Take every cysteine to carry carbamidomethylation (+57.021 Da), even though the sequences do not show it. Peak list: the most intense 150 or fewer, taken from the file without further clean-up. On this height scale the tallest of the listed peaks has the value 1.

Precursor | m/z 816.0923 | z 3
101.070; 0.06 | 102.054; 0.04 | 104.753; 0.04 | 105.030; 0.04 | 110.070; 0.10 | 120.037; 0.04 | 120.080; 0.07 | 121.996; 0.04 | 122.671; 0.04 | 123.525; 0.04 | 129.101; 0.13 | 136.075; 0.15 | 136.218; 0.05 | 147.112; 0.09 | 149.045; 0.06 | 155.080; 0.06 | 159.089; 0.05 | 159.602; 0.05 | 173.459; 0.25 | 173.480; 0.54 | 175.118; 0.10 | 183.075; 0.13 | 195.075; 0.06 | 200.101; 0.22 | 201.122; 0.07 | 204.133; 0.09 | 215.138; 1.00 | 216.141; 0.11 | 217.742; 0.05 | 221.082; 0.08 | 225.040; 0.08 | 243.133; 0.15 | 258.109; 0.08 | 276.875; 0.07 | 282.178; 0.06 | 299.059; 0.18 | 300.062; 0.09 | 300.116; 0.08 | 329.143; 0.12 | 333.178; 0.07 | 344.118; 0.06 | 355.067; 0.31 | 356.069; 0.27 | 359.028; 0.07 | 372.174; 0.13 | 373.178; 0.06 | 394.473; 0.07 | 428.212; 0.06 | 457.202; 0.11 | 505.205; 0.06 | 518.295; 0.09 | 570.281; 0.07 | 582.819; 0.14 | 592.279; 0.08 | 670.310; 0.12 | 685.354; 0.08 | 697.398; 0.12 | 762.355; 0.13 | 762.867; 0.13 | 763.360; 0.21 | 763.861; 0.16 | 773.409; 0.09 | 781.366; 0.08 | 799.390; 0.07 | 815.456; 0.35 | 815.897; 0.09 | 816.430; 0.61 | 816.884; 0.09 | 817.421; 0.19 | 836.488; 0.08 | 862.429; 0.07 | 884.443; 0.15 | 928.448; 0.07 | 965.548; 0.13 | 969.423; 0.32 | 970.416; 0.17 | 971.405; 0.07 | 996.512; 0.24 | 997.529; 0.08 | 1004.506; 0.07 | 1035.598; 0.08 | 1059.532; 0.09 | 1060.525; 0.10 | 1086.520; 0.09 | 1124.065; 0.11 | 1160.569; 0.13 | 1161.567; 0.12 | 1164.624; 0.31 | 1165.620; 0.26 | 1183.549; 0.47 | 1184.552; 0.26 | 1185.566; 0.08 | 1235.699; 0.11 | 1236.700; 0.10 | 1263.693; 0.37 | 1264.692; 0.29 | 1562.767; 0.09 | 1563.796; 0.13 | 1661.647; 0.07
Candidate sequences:
#1 AQEVLRPLQEVPSDPNKGDGTPV: 90%
Formula: C105H172N30O37
Interpreted peaks: [(215.138, "y2"), (1183.549, "y12"), (1263.693, "b11"), (1164.624, "b10"), (1264.692, "b11 M+1"), (1165.620, "b10 M+1"), (1184.552, "y12 M+1"), (200.101, "b2"), (884.443, "y9"), (582.819, "b10++"), (183.075, "b2-NH3"), (697.398, "b6"), (329.143, "b3"), (1124.065, "y21++"), (1235.699, "a11"), (216.141, "y2 M+1"), (1236.700, "a11 M+1"), (518.295, "b9++"), (1035.598, "b9"), (300.116, "internal PSD"), (592.279, "y12++"), (101.070, "immonium Q"), (428.212, "b4"), (102.054, "immonium E")]

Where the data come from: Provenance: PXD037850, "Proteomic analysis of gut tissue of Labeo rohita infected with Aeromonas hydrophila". Sample from Labeo rohita. Sample conditions: material: intestine tissue; treatment: vehicle (PBS injection); time: 48 hours post infection. The digesting enzyme was trypsin. Spectra were recorded on Orbitrap Fusion using HCD fragmentation.